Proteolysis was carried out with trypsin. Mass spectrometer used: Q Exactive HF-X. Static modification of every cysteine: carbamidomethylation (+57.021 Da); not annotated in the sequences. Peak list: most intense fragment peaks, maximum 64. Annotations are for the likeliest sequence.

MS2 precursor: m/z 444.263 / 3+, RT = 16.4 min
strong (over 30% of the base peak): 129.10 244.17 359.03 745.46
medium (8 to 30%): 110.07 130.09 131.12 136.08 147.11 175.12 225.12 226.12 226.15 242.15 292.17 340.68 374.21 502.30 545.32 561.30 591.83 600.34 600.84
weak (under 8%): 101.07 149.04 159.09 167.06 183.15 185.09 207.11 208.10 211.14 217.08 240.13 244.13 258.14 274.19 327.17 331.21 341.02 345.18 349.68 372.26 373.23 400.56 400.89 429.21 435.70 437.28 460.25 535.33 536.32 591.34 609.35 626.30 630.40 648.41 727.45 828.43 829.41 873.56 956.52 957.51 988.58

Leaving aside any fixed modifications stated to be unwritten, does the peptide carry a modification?
No, none to report.

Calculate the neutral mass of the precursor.
Using (m/z − 1.00728) × 3, the mass is 1329.767 Da.

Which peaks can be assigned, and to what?
147.11 is y1 +K, 244.17 is y2 +P, 372.26 is y3 +K, 535.33 is y4 +Y, 648.41 is y5 +L, 745.46 is y6 +P, 373.23 is y6^2+, 873.56 is y7 +K, 437.28 is y7^2+, 988.58 is y8 +D, 545.32 is y9^2+ +T, 609.35 is y10^2+ +Q, 242.15 is b2 +IQ, 129.10 is y1-H2O, 130.09 is y1-NH3, 226.15 is y2-H2O, 536.32 is y9-H2O^2+, 600.34 is y10-H2O^2+, 600.84 is y10-NH3^2+, 225.12 is b2-NH3, 327.17 is internal TDK-H2O, 345.18 is internal TDK, 374.21 is internal PLY, 502.30 is internal KPLY, 101.07 is immonium Q, 136.08 is immonium Y

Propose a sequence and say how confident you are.
IQTDKPLYKPK 99%

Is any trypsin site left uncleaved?
None present.

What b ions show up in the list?
b2.

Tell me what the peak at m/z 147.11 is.
The ion observed at m/z 147.11 is y1. It represents the last residue (K), charge 1+.